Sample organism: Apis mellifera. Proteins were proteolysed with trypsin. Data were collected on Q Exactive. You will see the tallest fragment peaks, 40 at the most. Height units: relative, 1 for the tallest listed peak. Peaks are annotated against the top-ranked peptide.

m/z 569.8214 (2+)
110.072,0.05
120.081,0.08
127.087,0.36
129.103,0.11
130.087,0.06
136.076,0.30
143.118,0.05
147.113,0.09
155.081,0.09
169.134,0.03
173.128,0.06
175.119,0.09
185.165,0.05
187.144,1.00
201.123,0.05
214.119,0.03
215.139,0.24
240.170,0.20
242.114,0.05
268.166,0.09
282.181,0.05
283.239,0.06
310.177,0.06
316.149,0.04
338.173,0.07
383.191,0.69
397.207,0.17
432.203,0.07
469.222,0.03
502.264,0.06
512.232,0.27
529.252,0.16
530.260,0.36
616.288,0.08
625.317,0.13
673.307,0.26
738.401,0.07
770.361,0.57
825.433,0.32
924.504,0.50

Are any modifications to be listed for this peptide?
No, there is none to report.

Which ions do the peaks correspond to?
147.113 is y1, 310.177 is y2, 397.207 is y3, 512.232 is y4, 625.317 is y5, 738.401 is y6, 825.433 is y7, 924.504 is y8, 215.139 is b2, 129.103 is y1-H2O, 130.087 is y1-NH3, 187.144 is a2, 173.128 is internal SI-CO, 201.123 is internal SI, 316.149 is internal LDS, 136.076 is Y immonium

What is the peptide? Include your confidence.
TIVSILDSYK, almost certain

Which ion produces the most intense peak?
At m/z 187.144: a2, corresponding to the first 2 residues (TI), charge 1+, minus CO.

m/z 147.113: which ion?
Assignment for m/z 147.113: y1, i.e. the last residue (K), charge 1+.

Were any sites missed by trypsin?
No, none.